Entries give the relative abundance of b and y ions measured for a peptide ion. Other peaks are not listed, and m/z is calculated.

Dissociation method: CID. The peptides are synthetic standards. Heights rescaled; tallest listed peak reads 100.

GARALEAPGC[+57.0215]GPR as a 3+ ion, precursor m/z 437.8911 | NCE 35
- 129.066: I = 1 = b2+
- 143.087: I = 1 = b3++
- 175.119: I = 1 = y1+
- 178.606: I = 1 = b4++
- 235.148: I = 1 = b5++
- 245.116: I = 2 = y4++
- 272.172: I = 2 = y2+
- 273.626: I = 1 = y5++
- 285.167: I = 1 = b3+
- 299.669: I = 2 = b6++
- 322.153: I = 100 = y6++
- 329.193: I = 3 = y3+
- 335.188: I = 24 = b7++
- 356.204: I = 1 = b4+
- 357.671: I = 13 = y7++
- 383.714: I = 10 = b8++
- 412.225: I = 13 = b9++
- 422.193: I = 1 = y8++
- 469.288: I = 1 = b5+
- 478.735: I = 1 = y9++
- 489.224: I = 18 = y4+
- 492.240: I = 6 = b10++
- 514.253: I = 1 = y10++
- 520.751: I = 1 = b11++
- 546.245: I = 6 = y5+
- 569.277: I = 1 = b12++
- 592.304: I = 1 = y11++
- 598.331: I = 7 = b6+
- 643.298: I = 26 = y6+
- 669.368: I = 37 = b7+
- 714.335: I = 2 = y7+
- 823.442: I = 1 = b9+
- 843.378: I = 1 = y8+

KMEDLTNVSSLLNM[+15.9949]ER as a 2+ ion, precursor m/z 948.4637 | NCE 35
- 304.162: I = 1 = y2+
- 389.185: I = 6 = b3+
- 451.197: I = 5 = y3+
- 466.231: I = 1 = b8++
- 483.240: I = 1 = y8++
- 504.212: I = 25 = b4+
- 553.263: I = 1 = b10++
- 565.240: I = 20 = y4+
- 617.296: I = 12 = b5+
- 640.319: I = 1 = y11++
- 666.347: I = 1 = b12++
- 678.324: I = 26 = y5+
- 718.344: I = 12 = b6+
- 723.369: I = 2 = b13++
- 754.375: I = 1 = y13++
- 791.408: I = 13 = y6+
- 832.387: I = 11 = b7+
- 861.408: I = 4 = b15++
- 878.440: I = 29 = y7+
- 884.416: I = 15 = y15++
- 931.455: I = 62 = b8+
- 965.472: I = 100 = y8+
- 1018.487: I = 12 = b9+
- 1064.541: I = 28 = y9+
- 1105.519: I = 9 = b10+
- 1178.583: I = 38 = y10+
- 1218.604: I = 18 = b11+
- 1279.631: I = 45 = y11+
- 1331.688: I = 22 = b12+
- 1392.715: I = 44 = y12+
- 1445.730: I = 5 = b13+
- 1507.742: I = 13 = y13+
- 1592.766: I = 2 = b14+
- 1636.785: I = 14 = y14+
- 1721.808: I = 7 = b15+
- 1767.825: I = 6 = y15+

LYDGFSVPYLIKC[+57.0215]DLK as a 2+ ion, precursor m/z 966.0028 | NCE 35
- 277.155: I = 1 = b2+
- 375.224: I = 1 = y3+
- 392.182: I = 1 = b3+
- 449.203: I = 1 = b4+
- 535.254: I = 4 = y4+
- 575.320: I = 2 = y9++
- 596.271: I = 1 = b5+
- 663.349: I = 12 = y5+
- 668.371: I = 1 = y11++
- 683.304: I = 2 = b6+
- 741.905: I = 1 = y12++
- 770.416: I = 12 = y13++
- 776.433: I = 6 = y6+
- 782.372: I = 4 = b7+
- 827.929: I = 12 = y14++
- 879.425: I = 1 = b8+
- 889.518: I = 4 = y7+
- 892.950: I = 1 = b15++
- 1042.488: I = 1 = b9+
- 1052.581: I = 2 = y8+
- 1149.634: I = 100 = y9+
- 1155.572: I = 1 = b10+
- 1248.702: I = 10 = y10+
- 1268.656: I = 1 = b11+
- 1335.734: I = 15 = y11+
- 1396.751: I = 1 = b12+
- 1482.802: I = 1 = y12+
- 1539.824: I = 1 = y13+
- 1556.782: I = 1 = b13+
- 1654.851: I = 2 = y14+
- 1671.809: I = 12 = b14+
- 1784.893: I = 2 = b15+

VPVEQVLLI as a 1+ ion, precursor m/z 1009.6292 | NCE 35
- 296.197: I = 1 = b3+
- 425.239: I = 3 = b4+
- 457.338: I = 1 = y4+
- 553.298: I = 27 = b5+
- 585.397: I = 1 = y5+
- 652.366: I = 28 = b6+
- 714.440: I = 1 = y6+
- 765.451: I = 50 = b7+
- 878.535: I = 100 = b8+
- 910.561: I = 1 = y8+

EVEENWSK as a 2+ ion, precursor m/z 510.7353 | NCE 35
- 147.113: I = 8 = y1+
- 229.118: I = 10 = b2+
- 234.145: I = 55 = y2+
- 332.158: I = 2 = y5++
- 358.161: I = 13 = b3+
- 396.680: I = 62 = y6++
- 420.224: I = 35 = y3+
- 446.214: I = 8 = y7++
- 487.203: I = 16 = b4+
- 534.267: I = 100 = y4+
- 601.246: I = 2 = b5+
- 663.310: I = 71 = y5+
- 787.326: I = 3 = b6+
- 792.352: I = 41 = y6+
- 874.358: I = 7 = b7+
- 891.421: I = 9 = y7+

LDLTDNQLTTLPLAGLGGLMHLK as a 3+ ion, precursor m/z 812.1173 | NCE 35
- 229.118: I = 1 = b2+
- 260.197: I = 1 = y2+
- 321.194: I = 1 = y5++
- 342.202: I = 4 = b3+
- 378.215: I = 1 = y7++
- 397.256: I = 4 = y3+
- 434.757: I = 1 = y8++
- 443.250: I = 4 = b4+
- 463.268: I = 2 = y9++
- 498.787: I = 3 = y10++
- 528.296: I = 5 = y4+
- 555.329: I = 2 = y11++
- 558.277: I = 5 = b5+
- 603.855: I = 29 = y12++
- 641.380: I = 3 = y5+
- 660.397: I = 8 = y13++
- 672.320: I = 6 = b6+
- 698.402: I = 14 = y6+
- 710.921: I = 16 = y14++
- 755.423: I = 24 = y7+
- 761.445: I = 48 = y15++
- 800.378: I = 35 = b7+
- 817.987: I = 7 = y16++
- 868.507: I = 5 = y8+
- 882.016: I = 21 = y17++
- 913.463: I = 6 = b8+
- 925.529: I = 18 = y9+
- 939.037: I = 44 = y18++
- 996.551: I = 90 = y19++
- 996.566: I = 90 = y10+
- 1014.510: I = 3 = b9+
- 1047.075: I = 100 = y20++
- 1088.078: I = 3 = b21++
- 1103.617: I = 26 = y21++
- 1109.650: I = 2 = y11+
- 1115.558: I = 2 = b10+
- 1144.620: I = 2 = b22++
- 1161.130: I = 11 = y22++
- 1206.703: I = 23 = y12+
- 1228.642: I = 5 = b11+
- 1319.787: I = 1 = y13+
- 1325.695: I = 1 = b12+
- 1420.834: I = 1 = y14+
- 1438.779: I = 1 = b13+
- 1509.816: I = 1 = b14+
- 1521.882: I = 1 = y15+
- 1566.837: I = 1 = b15+
- 1634.966: I = 1 = y16+
- 1736.943: I = 1 = b17+
- 1907.048: I = 1 = b19+

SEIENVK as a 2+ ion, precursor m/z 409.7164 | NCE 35
- 147.113: I = 1 = y1+
- 217.082: I = 43 = b2+
- 245.137: I = 1 = y4++
- 246.181: I = 1 = y2+
- 301.679: I = 3 = y5++
- 330.166: I = 6 = b3+
- 360.224: I = 3 = y3+
- 366.200: I = 1 = y6++
- 459.209: I = 1 = b4+
- 489.267: I = 20 = y4+
- 573.251: I = 1 = b5+
- 602.351: I = 100 = y5+
- 672.320: I = 1 = b6+
- 731.393: I = 1 = y6+

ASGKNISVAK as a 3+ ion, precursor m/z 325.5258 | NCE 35
- 147.113: I = 3 = y1+
- 159.076: I = 18 = b2+
- 159.113: I = 18 = y3++
- 202.629: I = 4 = y4++
- 216.098: I = 1 = b3+
- 218.150: I = 6 = y2+
- 259.171: I = 4 = y5++
- 286.164: I = 5 = b6++
- 316.192: I = 16 = y6++
- 317.218: I = 30 = y3+
- 344.193: I = 1 = b4+
- 379.214: I = 1 = b8++
- 380.240: I = 2 = y7++
- 404.250: I = 22 = y4+
- 408.751: I = 100 = y8++
- 414.732: I = 2 = b9++
- 452.267: I = 51 = y9++
- 458.236: I = 8 = b5+
- 517.334: I = 1 = y5+
- 571.320: I = 5 = b6+
- 631.377: I = 1 = y6+
- 658.352: I = 1 = b7+
- 757.420: I = 1 = b8+
- 759.472: I = 1 = y7+

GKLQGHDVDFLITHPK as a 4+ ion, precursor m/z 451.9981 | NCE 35
- 147.113: I = 1 = y1+
- 150.108: I = 1 = b3++
- 186.124: I = 2 = b2+
- 191.116: I = 1 = y3++
- 199.124: I = 1 = y5+++
- 214.137: I = 1 = b4++
- 241.640: I = 3 = y4++
- 244.166: I = 10 = y2+
- 246.129: I = 1 = b7+++
- 279.152: I = 1 = b8+++
- 298.182: I = 14 = y5++
- 299.208: I = 1 = b3+
- 311.177: I = 2 = b6++
- 317.495: I = 1 = b9+++
- 324.183: I = 1 = y8+++
- 354.724: I = 4 = y6++
- 357.206: I = 1 = y9+++
- 366.517: I = 1 = b10+++
- 368.690: I = 2 = b7++
- 381.224: I = 5 = y3+
- 395.549: I = 1 = y10+++
- 404.212: I = 2 = b11+++
- 418.225: I = 2 = b8++
- 427.266: I = 1 = b4+
- 428.258: I = 4 = y7++
- 441.235: I = 1 = y11+++
- 460.242: I = 1 = y12+++
- 475.589: I = 16 = b13+++
- 475.738: I = 16 = b9++
- 482.272: I = 47 = y4+
- 484.288: I = 2 = b5+
- 485.771: I = 1 = y8++
- 521.276: I = 15 = b14+++
- 535.306: I = 10 = y9++
- 540.623: I = 28 = y14+++
- 549.272: I = 67 = b10++
- 553.626: I = 1 = b15+++
- 583.321: I = 1 = y15+++
- 592.819: I = 6 = y10++
- 595.356: I = 52 = y5+
- 605.814: I = 100 = b11++
- 621.347: I = 1 = b6+
- 661.349: I = 1 = y11++
- 662.356: I = 8 = b12++
- 689.859: I = 2 = y12++
- 708.440: I = 2 = y6+
- 712.880: I = 3 = b13++
- 736.374: I = 1 = b7+
- 753.889: I = 1 = y13++
- 781.410: I = 1 = b14++
- 810.431: I = 1 = y14++
- 835.442: I = 1 = b8+
- 855.509: I = 1 = y7+
- 950.469: I = 1 = b9+
- 970.536: I = 1 = y8+
- 1069.604: I = 1 = y9+
- 1097.537: I = 1 = b10+
- 1184.631: I = 1 = y10+
- 1210.621: I = 1 = b11+

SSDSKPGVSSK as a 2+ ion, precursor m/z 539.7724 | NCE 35
- 175.071: I = 7 = b2+
- 234.145: I = 4 = y2+
- 239.137: I = 1 = y5++
- 253.116: I = 1 = b5++
- 287.663: I = 1 = y6++
- 290.098: I = 6 = b3+
- 321.177: I = 11 = y3+
- 330.153: I = 1 = b7++
- 351.711: I = 1 = y7++
- 377.130: I = 14 = b4+
- 395.227: I = 23 = y8++
- 420.245: I = 4 = y4+
- 423.204: I = 1 = b9++
- 452.740: I = 31 = y9++
- 477.267: I = 6 = y5+
- 496.256: I = 15 = y10++
- 505.225: I = 9 = b5+
- 574.320: I = 100 = y6+
- 602.278: I = 2 = b6+
- 659.299: I = 1 = b7+
- 702.414: I = 20 = y7+
- 758.368: I = 9 = b8+
- 789.446: I = 22 = y8+
- 845.400: I = 5 = b9+
- 904.473: I = 13 = y9+
- 932.432: I = 6 = b10+
- 991.505: I = 1 = y10+

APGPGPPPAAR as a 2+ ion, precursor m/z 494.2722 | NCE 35
- 169.097: I = 4 = b2+
- 175.119: I = 3 = y1+
- 226.119: I = 4 = b3+
- 246.156: I = 1 = y2+
- 256.153: I = 5 = y5++
- 304.679: I = 44 = y6++
- 317.193: I = 1 = y3+
- 323.171: I = 1 = b4+
- 333.190: I = 11 = y7++
- 380.193: I = 17 = b5+
- 381.716: I = 69 = y8++
- 410.227: I = 57 = y9++
- 414.246: I = 8 = y4+
- 458.754: I = 100 = y10++
- 477.246: I = 15 = b6+
- 511.299: I = 29 = y5+
- 574.298: I = 1 = b7+
- 608.352: I = 54 = y6+
- 665.373: I = 29 = y7+
- 671.351: I = 1 = b8+
- 742.388: I = 3 = b9+
- 762.426: I = 19 = y8+
- 813.425: I = 7 = b10+
- 819.447: I = 41 = y9+
- 916.500: I = 1 = y10+

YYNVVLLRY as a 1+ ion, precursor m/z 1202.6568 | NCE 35
- 338.182: I = 1 = y2+
- 441.177: I = 7 = b3+
- 451.266: I = 1 = y3+
- 540.245: I = 8 = b4+
- 564.350: I = 2 = y4+
- 639.314: I = 5 = b5+
- 663.419: I = 2 = y5+
- 752.398: I = 6 = b6+
- 762.487: I = 3 = y6+
- 865.482: I = 3 = b7+
- 876.530: I = 3 = y7+
- 1021.583: I = 22 = b8+
- 1039.594: I = 100 = y8+

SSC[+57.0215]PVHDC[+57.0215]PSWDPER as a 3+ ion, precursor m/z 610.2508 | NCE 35
- 175.071: I = 4 = b2+
- 175.119: I = 4 = y1+
- 201.111: I = 1 = y3++
- 258.624: I = 1 = y4++
- 304.162: I = 1 = y2+
- 335.102: I = 6 = b3+
- 351.664: I = 3 = y5++
- 392.158: I = 1 = b7++
- 395.180: I = 1 = y6++
- 401.214: I = 47 = y3+
- 432.155: I = 38 = b4+
- 443.706: I = 33 = y7++
- 472.173: I = 9 = b8++
- 516.241: I = 36 = y4+
- 520.700: I = 7 = b9++
- 523.722: I = 10 = y8++
- 531.223: I = 6 = b5+
- 564.216: I = 33 = b10++
- 581.235: I = 15 = y9++
- 649.765: I = 12 = y10++
- 657.255: I = 13 = b11++
- 668.282: I = 2 = b6+
- 699.299: I = 3 = y11++
- 702.321: I = 32 = y5+
- 714.769: I = 33 = b12++
- 747.825: I = 95 = y12++
- 763.295: I = 1 = b13++
- 783.309: I = 4 = b7+
- 789.353: I = 9 = y6+
- 827.817: I = 100 = b14++
- 827.840: I = 100 = y13++
- 871.357: I = 4 = y14++
- 886.405: I = 16 = y7+
- 943.340: I = 21 = b8+
- 1040.392: I = 1 = b9+
- 1046.436: I = 2 = y8+
- 1127.424: I = 3 = b10+
- 1161.463: I = 1 = y9+